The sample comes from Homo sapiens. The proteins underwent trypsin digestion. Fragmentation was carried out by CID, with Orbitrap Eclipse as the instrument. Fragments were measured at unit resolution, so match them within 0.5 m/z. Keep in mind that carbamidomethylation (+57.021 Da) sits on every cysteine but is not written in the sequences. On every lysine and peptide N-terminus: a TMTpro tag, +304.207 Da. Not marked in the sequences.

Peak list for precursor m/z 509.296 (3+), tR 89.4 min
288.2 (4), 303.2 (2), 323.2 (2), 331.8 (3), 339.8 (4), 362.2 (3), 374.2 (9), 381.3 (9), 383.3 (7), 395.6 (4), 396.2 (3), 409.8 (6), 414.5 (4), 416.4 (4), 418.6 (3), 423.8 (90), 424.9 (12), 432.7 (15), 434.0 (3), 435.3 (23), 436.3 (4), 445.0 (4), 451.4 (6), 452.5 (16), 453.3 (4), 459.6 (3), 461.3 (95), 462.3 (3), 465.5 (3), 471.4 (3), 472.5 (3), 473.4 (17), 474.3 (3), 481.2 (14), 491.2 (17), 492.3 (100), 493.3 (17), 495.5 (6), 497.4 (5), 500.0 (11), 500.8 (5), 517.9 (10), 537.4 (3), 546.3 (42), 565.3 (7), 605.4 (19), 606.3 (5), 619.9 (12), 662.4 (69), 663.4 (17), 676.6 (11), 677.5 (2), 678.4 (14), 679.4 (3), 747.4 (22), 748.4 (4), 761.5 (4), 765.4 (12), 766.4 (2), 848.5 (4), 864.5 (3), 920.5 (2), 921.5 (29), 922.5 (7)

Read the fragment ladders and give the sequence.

From precursor m/z 509.296 and charge 3+, the neutral mass comes to 1524.866 Da.

Reading the y ions from the C-terminus, with water plus a proton (19.018) as the start:
y2 288.2: +269.2 = a gap (could be L/I + R, in either order)
y3 435.3: +147.1 = F
y4 492.3: +57.0 = G
y5 605.4: +113.1 = L/I
y6 662.4: +57.0 = G
y7 761.5: +99.1 = V
y8 848.5: +87.0 = S
From the final y ion to the whole peptide (MH+): 677.4 = a gap (residues unknown)

b series, read from the N-terminus, starting from a proton (1.007):
b2 565.3: +564.3 = a gap (could be E + M, or F + L/I, or L/I + M(+15.99), or P + Y, after taking off the terminal +304.21, in either order)
b3 678.4: +113.1 = L/I
b4 765.4: +87.0 = S
b5 864.5: +99.1 = V
b6 921.5: +57.0 = G

Result: {564.3}LSVGLGF{269.2}, incomplete where a mass is shown. I and L are not distinguished.

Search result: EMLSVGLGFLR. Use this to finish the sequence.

[+304.2071]-EM accounts for the 564.3 gap (calc. 564.290).
LR accounts for the 269.2 gap (calc. 269.185).
The peptide's calculated mass is 1524.866 Da.

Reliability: very high, 99%
Interpreted peaks: y2+ = 288.2 | y5++ = 303.2 | y6++ = 331.8 | y7++ = 381.3 | b5-H2O++ = 423.8 | b5++ = 432.7 | y3+ = 435.3 | y3+ isotope = 436.3 | b6-H2O++ = 452.5 | b6++ = 461.3 | y9++ = 481.2 | y4+ = 492.3 | y4+ isotope = 493.3 | b7++ = 517.9 | b8++ = 546.3 | b2+ = 565.3 | y5+ = 605.4 | y5+ isotope = 606.3 | b9++ = 619.9 | y6+ = 662.4 | y6+ isotope = 663.4 | b10++ = 676.6 | b3+ = 678.4 | b3+ isotope = 679.4 | b4-H2O+ = 747.4 | b4-H2O+ isotope = 748.4 | y7+ = 761.5 | b4+ = 765.4 | b4+ isotope = 766.4 | y8+ = 848.5 | b5+ = 864.5 | b6+ = 921.5 | b6+ isotope = 922.5